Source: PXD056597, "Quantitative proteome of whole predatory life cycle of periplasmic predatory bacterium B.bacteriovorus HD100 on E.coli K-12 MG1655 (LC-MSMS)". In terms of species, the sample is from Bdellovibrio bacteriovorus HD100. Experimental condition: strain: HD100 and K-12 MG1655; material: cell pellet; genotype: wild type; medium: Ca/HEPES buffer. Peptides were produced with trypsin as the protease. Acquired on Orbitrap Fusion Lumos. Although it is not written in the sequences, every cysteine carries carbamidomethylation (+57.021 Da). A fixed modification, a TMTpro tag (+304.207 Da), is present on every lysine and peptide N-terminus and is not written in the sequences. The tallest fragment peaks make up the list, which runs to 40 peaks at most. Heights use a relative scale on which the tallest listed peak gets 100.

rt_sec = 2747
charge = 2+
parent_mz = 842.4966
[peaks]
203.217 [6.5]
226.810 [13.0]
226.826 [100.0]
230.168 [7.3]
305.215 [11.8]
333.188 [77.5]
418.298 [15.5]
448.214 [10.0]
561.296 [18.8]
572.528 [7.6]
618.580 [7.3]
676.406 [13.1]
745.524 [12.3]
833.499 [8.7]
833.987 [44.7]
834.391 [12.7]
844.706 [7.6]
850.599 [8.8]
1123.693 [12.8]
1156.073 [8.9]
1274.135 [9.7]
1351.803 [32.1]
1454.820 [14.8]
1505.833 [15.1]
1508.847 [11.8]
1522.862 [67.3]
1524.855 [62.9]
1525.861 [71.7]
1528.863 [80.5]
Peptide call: LKGSEIDSAR (high)
Chemical formula: C60[13C]14H128N16[15N]4O23; Theoretical neutral mass: 1682.9812 Da; Explained intensity: 33%; Cleavages seen: 5 of 9; Precursor neutral mass: 1682.979 Da; Stretches of unproven order: G3-E5, S8-R10
Peak identities:
  305.22 cleaved tag
  333.19 y3
  418.30 b1
  448.21 y4
  561.30 y5
  676.41 b7++
  833.99 precursor-NH3++
  834.39 y8
  850.60 b2
  1123.69 b5
  1351.80 b7